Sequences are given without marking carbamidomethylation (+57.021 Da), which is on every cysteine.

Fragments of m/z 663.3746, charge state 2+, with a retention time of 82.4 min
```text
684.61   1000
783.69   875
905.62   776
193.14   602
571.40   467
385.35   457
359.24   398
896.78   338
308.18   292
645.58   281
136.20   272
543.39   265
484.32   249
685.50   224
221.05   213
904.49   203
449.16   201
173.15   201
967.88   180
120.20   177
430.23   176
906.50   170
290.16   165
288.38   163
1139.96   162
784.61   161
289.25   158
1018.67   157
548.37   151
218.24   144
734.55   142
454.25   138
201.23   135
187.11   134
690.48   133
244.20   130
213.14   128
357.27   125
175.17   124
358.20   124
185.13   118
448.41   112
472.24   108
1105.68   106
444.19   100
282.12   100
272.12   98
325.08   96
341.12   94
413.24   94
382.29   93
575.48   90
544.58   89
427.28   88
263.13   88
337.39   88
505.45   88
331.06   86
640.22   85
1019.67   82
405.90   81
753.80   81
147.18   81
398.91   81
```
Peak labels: 684.61 = y6 | 783.69 = y7 | 571.40 = y5 | 385.35 = y3 | 359.24 = b4 | 896.78 = y8 | 543.39 = b6 | 484.32 = y4 or y9²⁺ | 685.50 = y6 M+1 | 449.16 = y8²⁺ | 967.88 = y9 | 430.23 = b5 | 288.38 = y2 | 1139.96 = y11 | 784.61 = y7 M+1 | 187.11 = b2 | 244.20 = b3 | 175.17 = y1 | 544.58 = b6 M+1
Top hit: ADGDALVLSVPIR (99%)
Modified residues: none; Formula: C58H100N16O19; Precursor error: -0.3 ppm; Matched intensity: 45%; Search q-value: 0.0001; Observed mass: 1324.735 Da; Stretches of unproven order: A1-D2, S9-V10

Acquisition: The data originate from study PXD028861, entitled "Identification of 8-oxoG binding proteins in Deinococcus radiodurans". Species: Deinococcus radiodurans R1 = ATCC 13939 = DSM 20539. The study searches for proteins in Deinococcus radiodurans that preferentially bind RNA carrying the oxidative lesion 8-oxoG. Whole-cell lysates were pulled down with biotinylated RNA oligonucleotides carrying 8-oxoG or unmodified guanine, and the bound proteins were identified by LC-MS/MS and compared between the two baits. Conditions of this sample: strain: R1 (ATCC 13939); material: whole-cell lysate; genotype: wild type; treatment: 8-oxoG-modified RNA bait; medium: TGY; time: harvested at OD600 0.8; extract: RNA affinity pull-down eluate. Digestion protease: trypsin. Spectra were acquired by HCD fragmentation. Fragment masses are of low resolution, good to about 0.5 m/z.